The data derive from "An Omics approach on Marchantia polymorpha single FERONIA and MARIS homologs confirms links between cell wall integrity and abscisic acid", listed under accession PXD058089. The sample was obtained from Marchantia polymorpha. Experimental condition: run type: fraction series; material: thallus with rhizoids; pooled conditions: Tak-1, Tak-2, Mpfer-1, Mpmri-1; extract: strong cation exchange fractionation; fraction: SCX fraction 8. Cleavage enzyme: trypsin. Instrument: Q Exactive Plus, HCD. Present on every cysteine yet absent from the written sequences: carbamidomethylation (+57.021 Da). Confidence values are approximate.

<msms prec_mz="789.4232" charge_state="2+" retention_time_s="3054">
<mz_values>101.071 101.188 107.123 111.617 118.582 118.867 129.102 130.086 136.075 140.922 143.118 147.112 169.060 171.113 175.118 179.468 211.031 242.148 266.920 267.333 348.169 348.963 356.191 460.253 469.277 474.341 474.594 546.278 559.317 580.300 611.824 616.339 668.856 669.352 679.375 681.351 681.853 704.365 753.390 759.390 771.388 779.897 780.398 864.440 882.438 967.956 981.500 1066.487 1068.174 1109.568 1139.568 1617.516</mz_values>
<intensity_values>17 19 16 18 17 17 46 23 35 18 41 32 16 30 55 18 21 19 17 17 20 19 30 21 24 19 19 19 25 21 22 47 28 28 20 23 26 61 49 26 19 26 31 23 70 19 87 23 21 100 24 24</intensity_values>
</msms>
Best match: AVANLQVEHGVGVER
Probability correct: 0.99
Share of listed intensity explained: 56%
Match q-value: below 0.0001
Source protein: 3,4-dihydroxy-2-butanone kinase (AXG93_3415s1380, A0A176WEB1)
Observed mass: 1576.832 Da
Peaks accounted for: 101.071 [immonium Q] | 143.118 [a(2)] | 171.113 [b(2)] | 175.118 [y(1)] | 242.148 [b(3)] | 356.191 [b(4)] | 460.253 [y(4)] | 469.277 [b(5)] | 546.278 [y(10)-H2O++] | 559.317 [y(5)] | 580.300 [b(6)-NH3] | 611.824 [y(11)++] | 616.339 [y(6)] | 668.856 [y(12)++] | 669.352 [y(12)++ isotope] | 679.375 [b(7)-NH3] | 704.365 [y(13)++] | 753.390 [y(7)] | 864.440 [y(8)-H2O] | 882.438 [y(8)] | 981.500 [y(9)] | 1109.568 [y(10)]